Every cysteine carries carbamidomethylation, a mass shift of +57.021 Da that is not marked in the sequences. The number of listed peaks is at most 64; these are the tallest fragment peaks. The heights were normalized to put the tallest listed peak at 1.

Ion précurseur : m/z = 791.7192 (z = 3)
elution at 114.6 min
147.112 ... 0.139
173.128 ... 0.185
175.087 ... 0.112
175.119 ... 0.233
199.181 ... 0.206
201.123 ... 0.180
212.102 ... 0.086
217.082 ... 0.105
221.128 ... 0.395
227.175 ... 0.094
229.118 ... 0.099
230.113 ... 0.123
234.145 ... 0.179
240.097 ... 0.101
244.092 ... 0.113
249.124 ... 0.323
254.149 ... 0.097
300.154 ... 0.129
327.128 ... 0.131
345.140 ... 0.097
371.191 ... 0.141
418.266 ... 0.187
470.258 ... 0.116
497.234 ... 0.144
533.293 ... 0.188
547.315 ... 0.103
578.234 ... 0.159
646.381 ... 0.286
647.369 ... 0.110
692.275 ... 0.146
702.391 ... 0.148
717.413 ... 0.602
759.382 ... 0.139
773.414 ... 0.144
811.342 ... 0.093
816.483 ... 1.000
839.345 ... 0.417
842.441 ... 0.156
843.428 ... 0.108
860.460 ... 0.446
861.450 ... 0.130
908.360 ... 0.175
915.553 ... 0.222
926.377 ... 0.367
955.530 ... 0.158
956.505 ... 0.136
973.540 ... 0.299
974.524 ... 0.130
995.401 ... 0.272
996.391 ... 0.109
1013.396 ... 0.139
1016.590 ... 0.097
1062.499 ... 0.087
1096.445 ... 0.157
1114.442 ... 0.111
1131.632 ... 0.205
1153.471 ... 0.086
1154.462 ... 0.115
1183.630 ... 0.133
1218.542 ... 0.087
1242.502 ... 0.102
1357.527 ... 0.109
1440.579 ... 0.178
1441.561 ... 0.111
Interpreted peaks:
ion	m/z
y1 +K	147.112
y2 +S	234.145
y4 +AL	418.266
y5 +D	533.293
y6 +L	646.381
y7 +A	717.413
y8 +V	816.483
y9 +V	915.553
y10 +T	1016.590
y11 +D	1131.632
b2 +(pyro)-QQ	240.097
b5 +NSH	578.234
b7 +GG	692.275
b8 +F	839.345
b9 +S	926.377
b10 +S	1013.396
b11 +T	1114.442
b12 +Q	1242.502
b13 +D	1357.527
y4-NH3++	201.123
y15-NH3++	759.382
y17-NH3++	861.450
b9-H2O	908.360
b10-H2O	995.401
b10-NH3	996.391
b11-H2O	1096.445
b14-H2O	1440.579
b14-NH3	1441.561
a2	212.102
int DT	217.082
int LD	229.118
int TQ	230.113
int QD	244.092
int ALD	300.154
int TQD-H2O	327.128
int TQD	345.140
int ALDA	371.191
Leading candidate: (pyro)-QQNSHGGFSSTQDTVVALDALSK
Probability: 99%
Modifications: cyclisation to pyroglutamate on the N-terminus
Share of listed intensity explained: 62%
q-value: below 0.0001
Measured neutral mass: 2372.136 Da

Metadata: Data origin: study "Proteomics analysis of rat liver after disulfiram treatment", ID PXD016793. Species sampled: Rattus norvegicus. Sample conditions: strain: Sprague-Dawley; material: liver; treatment: none (standard diet alone); dose: 0 mg/kg body weight; medium: standard diet; time: 12 weeks. Proteolytic enzyme: trypsin. Note that the data were acquired on Q Exactive with HCD fragmentation.